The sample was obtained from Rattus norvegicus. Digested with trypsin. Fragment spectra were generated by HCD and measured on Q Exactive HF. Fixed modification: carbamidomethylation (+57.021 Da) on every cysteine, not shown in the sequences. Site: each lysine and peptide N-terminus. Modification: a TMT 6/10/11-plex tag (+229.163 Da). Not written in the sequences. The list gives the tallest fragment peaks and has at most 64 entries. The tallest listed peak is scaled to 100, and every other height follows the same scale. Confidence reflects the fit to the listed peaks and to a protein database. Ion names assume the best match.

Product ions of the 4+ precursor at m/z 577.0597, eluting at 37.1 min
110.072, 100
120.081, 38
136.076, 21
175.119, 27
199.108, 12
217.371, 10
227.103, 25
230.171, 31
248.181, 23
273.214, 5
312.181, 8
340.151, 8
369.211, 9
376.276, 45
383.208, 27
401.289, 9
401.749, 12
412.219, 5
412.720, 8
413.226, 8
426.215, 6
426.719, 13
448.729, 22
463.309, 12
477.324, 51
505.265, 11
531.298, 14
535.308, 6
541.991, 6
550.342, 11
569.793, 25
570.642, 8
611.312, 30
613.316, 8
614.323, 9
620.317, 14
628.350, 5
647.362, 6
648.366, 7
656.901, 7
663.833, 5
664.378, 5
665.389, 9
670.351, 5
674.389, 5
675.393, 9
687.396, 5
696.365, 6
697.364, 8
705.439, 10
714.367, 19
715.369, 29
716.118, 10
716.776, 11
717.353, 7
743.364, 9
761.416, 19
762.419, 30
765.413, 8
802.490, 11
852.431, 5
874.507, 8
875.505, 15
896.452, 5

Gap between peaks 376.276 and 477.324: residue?
Spacing 101.048 -> threonine (T), residue mass 101.048.

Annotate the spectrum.
376.276,y1
477.324,y2
705.439,y4
802.490,y5
401.749,y5^2+
531.298,b3
628.350,b4
765.413,b5
383.208,b5^2+
896.452,b6
448.729,b6^2+
569.793,b8^2+
620.317,b9^2+
611.312,b9-18^2+
743.364,b11-18^2+
273.214,a1
199.108,int(TP)
227.103,int(EP)
110.072,imm(H)
136.076,imm(Y)
230.171,cleaved tag

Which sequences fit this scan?
ATEPHMLETYTPEVTK
ID confidence: 0.99